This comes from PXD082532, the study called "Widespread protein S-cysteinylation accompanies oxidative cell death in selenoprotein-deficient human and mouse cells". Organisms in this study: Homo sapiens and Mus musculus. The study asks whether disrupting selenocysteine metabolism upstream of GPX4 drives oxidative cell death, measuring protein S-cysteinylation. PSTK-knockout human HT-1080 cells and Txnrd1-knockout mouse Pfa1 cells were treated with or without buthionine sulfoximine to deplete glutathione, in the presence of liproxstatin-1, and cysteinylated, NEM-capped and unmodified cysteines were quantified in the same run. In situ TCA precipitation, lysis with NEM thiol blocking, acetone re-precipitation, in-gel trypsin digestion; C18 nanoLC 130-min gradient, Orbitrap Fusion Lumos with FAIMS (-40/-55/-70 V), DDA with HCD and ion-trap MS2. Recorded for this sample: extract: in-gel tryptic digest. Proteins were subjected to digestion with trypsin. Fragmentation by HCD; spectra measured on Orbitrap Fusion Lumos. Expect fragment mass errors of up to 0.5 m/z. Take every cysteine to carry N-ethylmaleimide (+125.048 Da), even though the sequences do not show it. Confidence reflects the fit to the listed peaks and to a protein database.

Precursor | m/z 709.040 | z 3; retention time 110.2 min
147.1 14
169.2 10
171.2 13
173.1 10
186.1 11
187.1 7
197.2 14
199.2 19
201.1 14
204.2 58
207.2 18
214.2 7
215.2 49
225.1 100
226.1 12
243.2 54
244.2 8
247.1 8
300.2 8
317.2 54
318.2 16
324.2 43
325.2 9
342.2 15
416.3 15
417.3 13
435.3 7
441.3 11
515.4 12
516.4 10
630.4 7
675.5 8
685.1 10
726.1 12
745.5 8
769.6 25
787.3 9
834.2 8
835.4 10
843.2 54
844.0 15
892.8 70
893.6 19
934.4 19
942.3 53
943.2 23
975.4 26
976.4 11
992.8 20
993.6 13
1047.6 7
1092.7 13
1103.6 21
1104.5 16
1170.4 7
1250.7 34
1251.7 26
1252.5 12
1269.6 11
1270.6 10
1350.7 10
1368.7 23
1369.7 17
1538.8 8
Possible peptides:
1) (+42.01)-VTVVFSTVFKDDDDVVIGK | leaning
Observed mass: 2124.098 Da
Peak labels:
147.1,y(1)
204.2,y(2)
317.2,y(3)
416.3,y(4)
515.4,y(5)
630.4,y(6)
745.5,y(7)
975.4,y(9)
1103.6,y(10)
1250.7,y(11)
726.1,y(13) 2+
769.6,y(14) 2+
843.2,y(15) 2+
892.8,y(16) 2+
942.3,y(17) 2+
992.8,y(18) 2+
243.2,b(2)
342.2,b(3)
441.3,b(4)
186.1,y(2)-H2O
300.2,y(3)-NH3
225.1,b(2)-H2O
324.2,b(3)-H2O
215.2,a(2)
976.4,y(9) 13C
1104.5,y(10) 13C
1251.7,y(11) 13C